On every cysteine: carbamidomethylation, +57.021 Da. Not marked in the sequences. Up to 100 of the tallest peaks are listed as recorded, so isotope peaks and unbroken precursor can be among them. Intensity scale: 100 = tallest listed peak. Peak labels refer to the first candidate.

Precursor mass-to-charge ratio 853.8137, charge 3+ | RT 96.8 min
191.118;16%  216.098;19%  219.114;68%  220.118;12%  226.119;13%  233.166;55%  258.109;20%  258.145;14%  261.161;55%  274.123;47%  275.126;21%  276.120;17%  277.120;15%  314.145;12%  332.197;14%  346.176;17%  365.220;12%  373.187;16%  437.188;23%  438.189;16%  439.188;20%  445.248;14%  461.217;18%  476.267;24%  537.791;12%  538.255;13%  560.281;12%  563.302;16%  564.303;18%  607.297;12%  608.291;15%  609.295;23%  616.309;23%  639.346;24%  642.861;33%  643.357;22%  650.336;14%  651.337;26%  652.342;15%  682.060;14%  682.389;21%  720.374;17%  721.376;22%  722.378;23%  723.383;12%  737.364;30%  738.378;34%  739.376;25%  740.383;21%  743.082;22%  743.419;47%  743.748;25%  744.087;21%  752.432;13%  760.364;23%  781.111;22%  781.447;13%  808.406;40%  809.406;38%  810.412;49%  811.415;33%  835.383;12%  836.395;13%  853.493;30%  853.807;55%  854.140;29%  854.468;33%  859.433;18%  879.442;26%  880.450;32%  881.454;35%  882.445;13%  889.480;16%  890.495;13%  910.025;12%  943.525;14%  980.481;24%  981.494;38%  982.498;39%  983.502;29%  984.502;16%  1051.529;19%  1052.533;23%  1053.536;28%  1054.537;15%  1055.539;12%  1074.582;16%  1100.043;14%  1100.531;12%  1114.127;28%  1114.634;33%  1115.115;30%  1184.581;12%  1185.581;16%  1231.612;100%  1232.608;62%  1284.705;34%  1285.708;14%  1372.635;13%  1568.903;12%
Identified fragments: 639.35 [y5]; 752.43 [y6 +I]; 889.48 [y7 +H]; 445.25 [y7^2+]; 1074.58 [y9 +GQ]; 537.79 [y9^2+]; 1284.71 [y11 +PI]; 642.86 [y11^2+]; 1114.13 [y20^2+]; 743.08 [y20^3+]; 219.11 [b2 +FA]; 332.20 [b3 +L]; 346.18 [y3-NH3]; 191.12 [a2]; 220.12 [b2 iso1]; 643.36 [y11^2+ iso1]; 743.42 [y20^3+ iso1]; 743.75 [y20^3+ iso2]; 744.09 [y20^3+ iso3]; 1114.63 [y20^2+ iso1]; 1285.71 [y11 iso1]
Match: FALPSPQHILGLPIGQHIYLSTR picked at isotope +1 - 0.65; or FALPSPQ(+0.98)HILGLPIGQHIYLSTR - 0.20
Organism: Mus musculus
Measured neutral mass: 2558.419 Da (M+1 peak)

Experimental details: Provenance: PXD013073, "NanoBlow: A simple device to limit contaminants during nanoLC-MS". The material is from Mus musculus. Whole mouse brain lysed in SDC, reduced/alkylated, trypsin digested, HLB-SPE cleanup; Easy-nLC 1000 with 7 cm C18-AQ column, 12 or 120 min gradients, Q Exactive positive mode, top-15 DDA HCD. The protease used was trypsin. Fragmentation was carried out by HCD, with Q Exactive as the instrument.